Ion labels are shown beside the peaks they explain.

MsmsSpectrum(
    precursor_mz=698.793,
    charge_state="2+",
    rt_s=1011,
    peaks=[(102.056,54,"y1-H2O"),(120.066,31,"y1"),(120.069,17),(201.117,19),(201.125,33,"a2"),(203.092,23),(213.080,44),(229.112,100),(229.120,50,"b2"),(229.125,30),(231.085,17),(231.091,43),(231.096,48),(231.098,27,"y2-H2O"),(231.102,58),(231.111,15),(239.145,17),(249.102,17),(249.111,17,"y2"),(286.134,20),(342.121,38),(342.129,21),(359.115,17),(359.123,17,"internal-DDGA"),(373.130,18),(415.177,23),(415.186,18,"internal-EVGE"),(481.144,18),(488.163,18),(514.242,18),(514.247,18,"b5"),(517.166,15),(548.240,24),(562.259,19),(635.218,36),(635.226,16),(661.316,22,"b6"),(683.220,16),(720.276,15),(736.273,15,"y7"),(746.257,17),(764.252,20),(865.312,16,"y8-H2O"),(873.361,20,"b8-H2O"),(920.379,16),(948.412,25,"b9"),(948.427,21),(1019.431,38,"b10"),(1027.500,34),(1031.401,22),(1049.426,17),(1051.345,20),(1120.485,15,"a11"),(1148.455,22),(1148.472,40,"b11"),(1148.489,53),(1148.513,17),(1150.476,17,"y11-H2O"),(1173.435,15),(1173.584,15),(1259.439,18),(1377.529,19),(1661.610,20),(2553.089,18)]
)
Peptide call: VEVGEFDDGAEET
Match confidence: 0.99
Not ruled out: none
Modifications: none
Chemical formula: C58H85N13O27
Calculated mass: 1395.5678 Da
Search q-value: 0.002
Protein match: SPARC (SPARC, P09486)
Residues: 50-62
Protein's organism: Homo sapiens

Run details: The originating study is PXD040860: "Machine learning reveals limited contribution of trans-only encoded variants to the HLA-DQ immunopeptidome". Sample source (organism): Homo sapiens. Experimental condition: run type: fraction series; strain: IHW09084; material: HLA-homozygous B lymphoblastoid cells; medium: RPMI with 15% fetal bovine serum and sodium pyruvate; extract: HLA-DQ-bound peptides (SPVL3 antibody affinity eluate); fraction: RP-HPLC fraction 19. Proteolytic digestion was not part of the sample preparation. Acquisition instrument: TripleTOF 5600.